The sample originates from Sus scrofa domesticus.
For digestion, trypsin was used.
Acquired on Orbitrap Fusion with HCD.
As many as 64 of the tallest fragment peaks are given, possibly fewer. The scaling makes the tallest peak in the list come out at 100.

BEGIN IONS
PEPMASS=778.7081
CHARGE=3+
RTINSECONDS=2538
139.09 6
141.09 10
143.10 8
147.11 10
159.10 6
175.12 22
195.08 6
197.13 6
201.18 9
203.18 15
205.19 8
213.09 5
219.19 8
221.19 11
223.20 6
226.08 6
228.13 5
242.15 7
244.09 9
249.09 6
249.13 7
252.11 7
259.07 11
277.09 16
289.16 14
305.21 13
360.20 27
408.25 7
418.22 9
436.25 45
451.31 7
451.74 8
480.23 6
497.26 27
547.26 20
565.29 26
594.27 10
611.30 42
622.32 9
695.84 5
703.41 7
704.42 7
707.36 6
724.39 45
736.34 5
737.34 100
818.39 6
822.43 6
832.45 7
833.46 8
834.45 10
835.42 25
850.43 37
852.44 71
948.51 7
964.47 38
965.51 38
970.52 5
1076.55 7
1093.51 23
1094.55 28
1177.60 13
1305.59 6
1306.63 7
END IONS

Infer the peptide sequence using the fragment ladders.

The precursor ion at m/z 778.7081 carries charge 3+, so its neutral mass is 2333.102 Da.

y series | from C-terminus | start H2O + H+ (19.018):
y1 175.12: +156.10 = R
y2 289.16: +114.04 = N
y3 360.20: +71.04 = A
y4 497.26: +137.06 = H
y5 611.30: +114.04 = N
y6 724.39: +113.09 = L/I
y7 852.44: +128.05 = Q
y8 965.51: +113.07 = L/I
y9 1094.55: +129.04 = E
Mass difference, last y ion to MH+: 1239.56 = an unread stretch

b series, N-terminal end first, starting from the mass of a proton (1.007):
b1 436.25: +435.24 = M with the terminal +304.21
b2 565.29: +129.04 = E
b3 622.32: +57.03 = G
b4 737.34: +115.02 = D
b5 850.43: +113.09 = L/I
b6 964.47: +114.04 = N
b7 1093.51: +129.04 = E

The complement of y 1094.55 lies 147.06 from b 1093.51: M(+15.99)

The matched peptide reads [iTRAQ8plex]-MEGDLNEM[Oxidation]EIQLNHANR and has a calculated mass of 2333.105 Da. The steps do not tell L from I, so the letters chosen there are not shown by the ladders.

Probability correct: 0.99
Labelled peaks: 175.12 [y1+], 289.16 [y2+], 360.20 [y3+], 497.26 [y4+], 249.13 [y4++], 611.30 [y5+], 724.39 [y6+], 852.44 [y7+], 965.51 [y8+], 1094.55 [y9+], 436.25 [b1+], 565.29 [b2+], 622.32 [b3+], 737.34 [b4+], 850.43 [b5+], 964.47 [b6+], 1093.51 [b7+], 480.23 [y4-NH3+], 594.27 [y5-NH3+], 707.36 [y6-NH3+], 835.42 [y7-NH3+], 418.22 [y7-NH3++], 948.51 [y8-NH3+], 1076.55 [y9-H2O+], 1177.60 [y10-CH4SO+], 1305.59 [b9-CH4SO+], 408.25 [a1+], 822.43 [a5+], 226.08 [internal-NE-H2O], 228.13 [internal-LN], 242.15 [internal-IQ], 244.09 [internal-NE], 252.11 [internal-NH], 259.07 [internal-EM[Oxidation]-H2O], 277.09 [internal-EM[Oxidation]]